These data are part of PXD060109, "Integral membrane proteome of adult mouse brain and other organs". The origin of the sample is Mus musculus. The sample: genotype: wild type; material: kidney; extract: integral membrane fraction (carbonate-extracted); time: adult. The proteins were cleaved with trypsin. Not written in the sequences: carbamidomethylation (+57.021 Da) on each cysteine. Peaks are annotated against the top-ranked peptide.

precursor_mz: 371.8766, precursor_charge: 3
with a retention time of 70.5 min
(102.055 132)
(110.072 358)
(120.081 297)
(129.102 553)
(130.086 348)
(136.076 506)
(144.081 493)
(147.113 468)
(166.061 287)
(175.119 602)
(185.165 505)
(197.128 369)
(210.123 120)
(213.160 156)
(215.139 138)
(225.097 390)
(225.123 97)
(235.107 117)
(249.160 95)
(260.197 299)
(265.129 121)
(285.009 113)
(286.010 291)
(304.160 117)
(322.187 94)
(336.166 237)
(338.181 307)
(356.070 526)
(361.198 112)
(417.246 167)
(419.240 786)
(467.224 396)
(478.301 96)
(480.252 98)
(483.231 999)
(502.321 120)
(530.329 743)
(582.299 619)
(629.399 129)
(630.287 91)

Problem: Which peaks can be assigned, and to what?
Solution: y(1) +R (175.119), y(2) +F (322.187), y(3) +P (419.240), y(3)++ (210.123), b(4) (483.231), b(5) +V (582.299), F immonium (120.081)

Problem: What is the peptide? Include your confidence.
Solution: NRPDVLPFR
Probability correct: 0.99
Other candidates: nothing close

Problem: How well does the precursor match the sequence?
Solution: The mass error is -1.0 ppm, as the calculated m/z is 371.8770.

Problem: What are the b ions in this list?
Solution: b4 and b5.

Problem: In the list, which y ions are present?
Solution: y1, y2 and y3.

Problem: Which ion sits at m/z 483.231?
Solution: Peak m/z 483.231 -> b(4): the first 4 residues (NRPD), charge 1+.